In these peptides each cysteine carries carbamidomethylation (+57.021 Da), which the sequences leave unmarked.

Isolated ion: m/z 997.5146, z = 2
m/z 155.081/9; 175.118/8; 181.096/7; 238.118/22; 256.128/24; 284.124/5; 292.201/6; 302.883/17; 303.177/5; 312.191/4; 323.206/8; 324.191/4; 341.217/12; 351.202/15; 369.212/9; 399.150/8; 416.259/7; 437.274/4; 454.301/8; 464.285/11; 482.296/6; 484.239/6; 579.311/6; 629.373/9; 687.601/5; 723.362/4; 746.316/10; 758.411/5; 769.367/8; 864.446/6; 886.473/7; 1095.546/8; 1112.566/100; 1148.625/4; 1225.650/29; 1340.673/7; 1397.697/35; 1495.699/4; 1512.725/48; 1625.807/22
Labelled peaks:
  155.08 b2+
  175.12 y1+
  238.12 b3-H2O+
  256.13 b3+
  303.18 y2+
  312.19 internal-PTL
  341.22 a4+
  351.20 b4-H2O+
  369.21 b4+
  416.26 y3+
  454.30 a5+
  464.29 b5-H2O+
  482.30 b5+
  579.31 b6-H2O+
  629.37 y5+
  758.41 y6+
  769.37 b8+
  864.45 b9-H2O+
  886.47 y7+
  1095.55 y9-NH3+
  1112.57 y9+
  1225.65 y10+
  1340.67 y11+
  1397.70 y12+
  1495.70 y13-NH3+
  1512.73 y13+
  1625.81 y14+
Plausible peptides: {"GPTLLDGDLPEQENVLQR": "near certain"}
Modified residues: none
Chemical formula: C85H140N24O31
Monoisotopic mass: 1993.0116 Da
Precursor mass error: +1.5 ppm
Explained intensity: 83%
Taxon: Mus musculus
Neutral mass: 1993.015 Da

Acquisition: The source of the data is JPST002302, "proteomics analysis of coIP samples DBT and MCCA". The sample material stems from Mus musculus. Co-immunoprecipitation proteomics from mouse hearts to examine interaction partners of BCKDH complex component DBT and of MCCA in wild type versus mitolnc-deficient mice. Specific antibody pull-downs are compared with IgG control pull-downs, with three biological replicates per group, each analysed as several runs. Recorded for this sample: treatment: anti-DBT antibody pull-down. The protease used was trypsin. Fragmentation was carried out by HCD, with Q Exactive as the instrument.